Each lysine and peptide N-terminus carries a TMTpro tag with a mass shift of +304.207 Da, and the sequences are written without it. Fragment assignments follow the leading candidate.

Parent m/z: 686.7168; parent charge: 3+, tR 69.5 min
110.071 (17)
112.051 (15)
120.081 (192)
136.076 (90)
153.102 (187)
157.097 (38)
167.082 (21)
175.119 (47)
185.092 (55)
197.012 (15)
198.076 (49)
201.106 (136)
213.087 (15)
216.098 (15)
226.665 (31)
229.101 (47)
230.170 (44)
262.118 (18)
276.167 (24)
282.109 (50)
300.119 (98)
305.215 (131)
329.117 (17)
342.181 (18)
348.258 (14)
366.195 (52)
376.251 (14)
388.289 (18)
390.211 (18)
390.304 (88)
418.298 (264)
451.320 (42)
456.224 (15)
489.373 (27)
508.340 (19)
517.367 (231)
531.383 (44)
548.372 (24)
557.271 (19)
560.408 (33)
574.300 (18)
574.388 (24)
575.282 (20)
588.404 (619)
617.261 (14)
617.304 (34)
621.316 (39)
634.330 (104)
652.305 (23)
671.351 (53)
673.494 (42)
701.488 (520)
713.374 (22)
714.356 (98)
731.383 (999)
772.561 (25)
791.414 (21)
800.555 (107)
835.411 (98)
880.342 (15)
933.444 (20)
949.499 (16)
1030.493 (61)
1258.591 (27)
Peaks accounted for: {"175.119": "y1 +R", "276.167": "y2 +T", "390.211": "y3 +N", "634.330": "y5 +PF", "731.383": "y6 +P", "366.195": "y6^2", "933.444": "y8 +SD", "1030.493": "y9 +P", "1258.591": "y11 +PM", "418.298": "b1 +L", "517.367": "b2 +V", "588.404": "b3 +A", "701.488": "b4 +L", "800.555": "b5 +V", "617.304": "y5-17", "713.374": "y6-18", "714.356": "y6-17", "390.304": "a1", "489.373": "a2", "560.408": "a3", "673.494": "a4", "772.561": "a5", "157.097": "int. PS-28", "167.082": "int. PS-18", "185.092": "int. PS", "201.106": "int. PM-28", "213.087": "int. DP", "216.098": "int. NT", "229.101": "int. PM", "262.118": "int. FN", "282.109": "int. PSD-18", "300.119": "int. PSD", "342.181": "int. PPF", "456.224": "int. PPFN", "557.271": "int. PPFNT", "120.081": "imm(F)", "305.215": "tag ion"}
Proposed peptide: LVALVPMPSDPPFNTR, probability 0.99
Elemental formula: C88[13C]7H153N21[15N]2O25S
Intensity explained: 82%
Bond coverage: 12 of 15
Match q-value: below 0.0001
From protein: Grainyhead-like protein 2 homolog (GRHL2, Q6ISB3)
Position in protein: 11-26
Species: Homo sapiens
Neutral mass: 2057.129 Da
Order not shown by the fragments: P6-M7, S9-D10, P12-F13

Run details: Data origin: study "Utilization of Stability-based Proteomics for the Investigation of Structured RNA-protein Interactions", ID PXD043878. The sample derives from Homo sapiens. Enzyme used for proteolysis: trypsin. The mass spectrometer used was Orbitrap Exploris 480, with HCD as the fragmentation method.